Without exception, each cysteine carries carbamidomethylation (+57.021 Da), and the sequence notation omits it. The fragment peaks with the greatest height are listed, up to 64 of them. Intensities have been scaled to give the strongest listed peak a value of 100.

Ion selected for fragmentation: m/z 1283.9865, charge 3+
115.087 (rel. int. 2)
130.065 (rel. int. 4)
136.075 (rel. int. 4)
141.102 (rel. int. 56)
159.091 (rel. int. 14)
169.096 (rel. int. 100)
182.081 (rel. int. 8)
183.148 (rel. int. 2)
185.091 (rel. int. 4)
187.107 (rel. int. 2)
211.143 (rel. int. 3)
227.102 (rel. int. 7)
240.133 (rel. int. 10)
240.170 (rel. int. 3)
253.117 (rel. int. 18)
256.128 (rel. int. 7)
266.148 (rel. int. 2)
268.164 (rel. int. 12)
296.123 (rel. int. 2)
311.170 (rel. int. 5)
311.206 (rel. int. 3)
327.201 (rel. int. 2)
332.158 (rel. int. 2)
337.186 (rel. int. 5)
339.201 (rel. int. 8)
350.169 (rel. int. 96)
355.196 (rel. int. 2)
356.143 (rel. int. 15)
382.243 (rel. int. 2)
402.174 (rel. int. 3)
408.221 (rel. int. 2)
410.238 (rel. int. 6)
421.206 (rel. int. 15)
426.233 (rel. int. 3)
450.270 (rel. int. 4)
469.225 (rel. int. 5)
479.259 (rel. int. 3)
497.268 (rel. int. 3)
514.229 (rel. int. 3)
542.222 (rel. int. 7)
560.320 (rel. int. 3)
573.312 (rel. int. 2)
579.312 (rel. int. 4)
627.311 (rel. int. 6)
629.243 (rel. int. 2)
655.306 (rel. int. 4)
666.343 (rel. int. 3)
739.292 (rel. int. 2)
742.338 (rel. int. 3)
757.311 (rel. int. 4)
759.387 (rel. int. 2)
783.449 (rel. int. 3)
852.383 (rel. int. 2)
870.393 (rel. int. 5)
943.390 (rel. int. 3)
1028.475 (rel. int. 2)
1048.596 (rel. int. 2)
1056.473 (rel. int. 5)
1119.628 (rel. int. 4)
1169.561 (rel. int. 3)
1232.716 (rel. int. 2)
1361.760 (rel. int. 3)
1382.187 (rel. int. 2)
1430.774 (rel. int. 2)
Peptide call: LPEEWSQWLGGSSWPGYVRPLPPAAIESPAVAAPAY
Probability correct: 0.90
Alternatives: none in contention
Mods: none; Chemical formula: C182H261N43O50; Bonds covered: 11 of 35; Protein match: Heat shock protein beta-1 (HSPB1, P04792); Residues: 38-73; Observed mass: 3848.938 Da
Peak labels: 350.169 [y3]; 253.117 [y2]; 421.206 [y4]; 356.143 [int(PEE)]; 159.091 [imm. W]; 268.164 [int(PAV)]; 240.133 [int(PAA)]; 339.201 [int(PAVA)]; 182.081 [y1]; 542.222 [int(PEEW)]; 256.128 [int(SPA)]; 627.311 [a5]; 410.238 [int(PAVAA)]; 337.186 [int(PPAA)]; 311.170 [int(AAPA)]; 1056.473 [b8]; 469.225 [b4]; 870.393 [b7]; 655.306 [b5]; 579.312 [int(PPAAIE)]; 136.075 [imm. Y]; 757.311 [int(PEEWSQ)]; 450.270 [int(PPAAI)]; 1169.561 [b9]; 402.174 [int(WSQ)]; 211.143 [b2]; 742.338 [b6]; 183.148 [a2]; 266.148 [int(PPA)]; 852.383 [b7-H2O]; 355.196 [int(SPAV)]; 573.312 [int(PGYVR)]; 1028.475 [a8]; 332.158 [y3-H2O]

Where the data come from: The sample under study is from Homo sapiens. Conditions of this sample: strain: ZR-75-1; material: cultured breast cancer cells; health: breast carcinoma cell line; method: label-free LC-MS/MS, Q Exactive. MS/MS fragmentation: HCD.